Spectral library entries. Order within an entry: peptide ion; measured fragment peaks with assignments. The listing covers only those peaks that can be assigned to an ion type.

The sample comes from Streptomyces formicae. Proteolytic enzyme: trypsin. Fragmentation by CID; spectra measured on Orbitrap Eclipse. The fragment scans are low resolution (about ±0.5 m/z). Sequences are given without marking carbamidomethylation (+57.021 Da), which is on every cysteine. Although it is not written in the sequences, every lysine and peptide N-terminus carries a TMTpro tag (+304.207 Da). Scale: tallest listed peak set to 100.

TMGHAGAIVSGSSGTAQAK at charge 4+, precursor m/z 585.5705
451.31 100 y1+
452.30 17 y1+ 13C
522.37 75 y2+
523.32 14 y2+ 13C
571.78 11 b9++
576.91 72 y16-H2O+++
615.31 5 b10++
650.46 31 y3+
651.46 10 y3+ 13C
809.90 17 b15++
845.91 21 b16++
P(correct): 0.99

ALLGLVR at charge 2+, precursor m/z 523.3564
175.09 31 y1+
257.14 12 y2-NH3+
376.10 24 b1+
489.34 17 b2+
514.25 59 precursor-H2O++
557.27 13 y5+
602.36 18 b3+
659.44 56 b4+
670.38 13 y6+
772.53 88 b5+
871.56 100 b6+
872.50 12 b6+ 13C
P(correct): 0.99

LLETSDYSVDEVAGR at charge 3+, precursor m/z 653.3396
232.06 31 y2+
303.10 18 y3+
402.19 14 y4+
418.22 4 b1+
482.16 14 b6++
498.18 5 y9++
531.28 12 y5+
563.88 34 b7++
598.25 29 b8-H2O++
607.32 20 b8++
628.29 4 y6-H2O+
641.21 12 y12-NH3++ or y12-H2O++
646.27 35 y6+
647.25 8 y6+ 13C
660.37 7 b3+
745.36 20 y7+
746.28 4 y7+ 13C
761.35 7 b4+
778.84 15 b11++
814.35 5 y8-H2O+
828.43 50 b12++
832.36 28 y8+
833.46 8 y8+ 13C
848.43 4 b5+
863.87 100 b13++
892.46 8 b14++
963.50 19 b6+
964.50 7 b6+ 13C
978.42 3 y9-NH3+
995.46 13 y9+
1110.50 4 y10+
1126.63 8 b7+
1195.61 10 b8-H2O+
P(correct): 0.99